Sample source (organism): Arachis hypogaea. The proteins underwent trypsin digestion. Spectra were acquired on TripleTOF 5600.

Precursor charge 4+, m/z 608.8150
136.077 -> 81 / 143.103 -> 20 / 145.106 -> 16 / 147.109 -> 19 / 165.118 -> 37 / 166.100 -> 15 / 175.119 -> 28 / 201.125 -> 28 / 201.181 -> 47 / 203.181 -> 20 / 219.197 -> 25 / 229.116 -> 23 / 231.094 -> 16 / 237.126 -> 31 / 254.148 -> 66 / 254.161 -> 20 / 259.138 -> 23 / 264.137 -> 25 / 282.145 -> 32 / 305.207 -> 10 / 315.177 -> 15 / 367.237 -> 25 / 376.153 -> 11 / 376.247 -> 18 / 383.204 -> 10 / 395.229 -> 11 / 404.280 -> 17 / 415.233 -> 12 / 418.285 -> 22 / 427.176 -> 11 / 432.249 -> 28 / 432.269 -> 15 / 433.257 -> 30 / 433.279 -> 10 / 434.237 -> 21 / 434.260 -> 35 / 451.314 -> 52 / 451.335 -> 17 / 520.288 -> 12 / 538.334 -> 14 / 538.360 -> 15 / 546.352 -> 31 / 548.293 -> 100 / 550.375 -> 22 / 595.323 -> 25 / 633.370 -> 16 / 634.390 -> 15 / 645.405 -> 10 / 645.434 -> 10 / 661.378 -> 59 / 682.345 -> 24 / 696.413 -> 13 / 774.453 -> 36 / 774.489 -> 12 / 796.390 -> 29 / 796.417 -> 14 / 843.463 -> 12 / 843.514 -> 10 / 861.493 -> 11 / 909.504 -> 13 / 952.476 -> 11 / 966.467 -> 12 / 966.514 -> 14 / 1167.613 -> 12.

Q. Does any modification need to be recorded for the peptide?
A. Yes. Modification list: an iTRAQ 8-plex tag on the N-terminus.

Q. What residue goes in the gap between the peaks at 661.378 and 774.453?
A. Subtraction gives 113.075, which matches the residue mass of leucine or isoleucine (L/I) (113.084).

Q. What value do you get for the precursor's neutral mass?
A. 2431.231 Da, obtained as 4 × (m/z − 1.00728).

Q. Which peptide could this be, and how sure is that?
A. [iTRAQ8plex]-ENLLYTEVAEGINSYGVTR
Certainty: 99%
Next best: none

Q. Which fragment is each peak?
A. 136.077 -> Y immonium, 175.119 -> y1, 259.138 -> y2-NH3, 415.233 -> y4-NH3, 432.249 -> y4, 434.260 -> b1, 548.293 -> b2, 595.323 -> y5, 661.378 -> b3, 682.345 -> y6, 774.453 -> b4, 796.390 -> y7, 966.514 -> y9, 1167.613 -> b7

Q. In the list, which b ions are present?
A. b1, b2, b3, b4 and b7.